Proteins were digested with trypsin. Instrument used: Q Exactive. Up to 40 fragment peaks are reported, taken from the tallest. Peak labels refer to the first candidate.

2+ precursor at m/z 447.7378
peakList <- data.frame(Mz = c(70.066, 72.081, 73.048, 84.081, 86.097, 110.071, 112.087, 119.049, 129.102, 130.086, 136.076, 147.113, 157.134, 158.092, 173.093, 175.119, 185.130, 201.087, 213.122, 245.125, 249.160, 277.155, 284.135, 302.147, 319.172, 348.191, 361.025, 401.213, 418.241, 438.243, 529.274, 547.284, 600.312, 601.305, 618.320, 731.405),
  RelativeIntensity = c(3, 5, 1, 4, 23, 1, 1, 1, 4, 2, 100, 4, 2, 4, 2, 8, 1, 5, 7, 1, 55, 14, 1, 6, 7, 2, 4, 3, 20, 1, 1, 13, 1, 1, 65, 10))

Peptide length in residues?
Number of residues: 8.

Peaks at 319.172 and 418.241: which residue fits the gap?
The gap comes to 99.069. The residue that fits is valine (V), residue mass 99.068.

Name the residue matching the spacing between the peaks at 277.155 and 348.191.
Gap 71.036: alanine (A), residue mass 71.037.

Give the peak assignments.
175.12: y1 +R | 319.17: y3 +GS | 418.24: y4 +V | 547.28: y5 +E | 618.32: y6 +A | 731.41: y7 +L | 277.16: b2 +YL | 348.19: b3 +A | 158.09: y1-NH3 | 245.13: y2-NH3 | 302.15: y3-NH3 | 401.21: y4-NH3 | 529.27: y5-H2O | 600.31: y6-H2O | 249.16: a2 | 157.13: internal-LA-CO | 173.09: internal-AE-CO | 185.13: internal-LA | 201.09: internal-AE | 72.08: immonium V | 86.10: immonium L/I | 112.09: immonium R-NH3 | 136.08: immonium Y

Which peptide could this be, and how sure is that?
YLAEVGSR
Match confidence: 0.99

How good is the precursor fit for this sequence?
Error +0.4 ppm vs. calculated m/z 447.7376.

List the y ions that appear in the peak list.
y1, y3, y4, y5, y6 and y7.